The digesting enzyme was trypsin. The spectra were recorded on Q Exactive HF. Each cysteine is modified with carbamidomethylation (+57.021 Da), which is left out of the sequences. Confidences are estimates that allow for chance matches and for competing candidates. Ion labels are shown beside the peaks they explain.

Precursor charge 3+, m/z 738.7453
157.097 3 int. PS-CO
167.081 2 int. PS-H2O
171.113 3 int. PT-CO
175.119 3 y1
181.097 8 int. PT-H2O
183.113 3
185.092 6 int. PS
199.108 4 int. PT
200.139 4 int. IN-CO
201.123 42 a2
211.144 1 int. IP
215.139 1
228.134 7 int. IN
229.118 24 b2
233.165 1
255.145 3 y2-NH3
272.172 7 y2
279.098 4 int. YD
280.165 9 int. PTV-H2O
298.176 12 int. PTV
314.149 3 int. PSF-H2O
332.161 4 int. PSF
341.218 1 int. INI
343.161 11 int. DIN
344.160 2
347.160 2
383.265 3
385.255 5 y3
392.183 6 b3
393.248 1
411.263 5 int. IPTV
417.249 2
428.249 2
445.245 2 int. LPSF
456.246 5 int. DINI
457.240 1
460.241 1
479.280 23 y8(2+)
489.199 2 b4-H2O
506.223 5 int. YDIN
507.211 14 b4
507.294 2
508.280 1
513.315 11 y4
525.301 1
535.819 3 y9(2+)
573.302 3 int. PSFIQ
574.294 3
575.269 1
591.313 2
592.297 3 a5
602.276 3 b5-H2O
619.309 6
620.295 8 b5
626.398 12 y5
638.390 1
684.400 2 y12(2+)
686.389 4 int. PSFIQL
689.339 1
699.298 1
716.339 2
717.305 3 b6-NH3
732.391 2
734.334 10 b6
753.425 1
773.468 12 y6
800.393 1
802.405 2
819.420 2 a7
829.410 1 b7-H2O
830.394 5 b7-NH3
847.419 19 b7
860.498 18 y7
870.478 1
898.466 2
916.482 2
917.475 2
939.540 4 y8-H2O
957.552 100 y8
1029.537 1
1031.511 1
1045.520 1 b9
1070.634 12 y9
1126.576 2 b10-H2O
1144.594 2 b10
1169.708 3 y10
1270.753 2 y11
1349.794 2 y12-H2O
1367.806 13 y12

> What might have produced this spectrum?
DLYDINIPTVLPSFIQLPR - 0.99

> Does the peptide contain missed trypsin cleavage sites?
Zero missed sites.

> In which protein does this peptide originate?
Apolipophorins (Q9U943, Locusta migratoria), residues 2755 to 2773.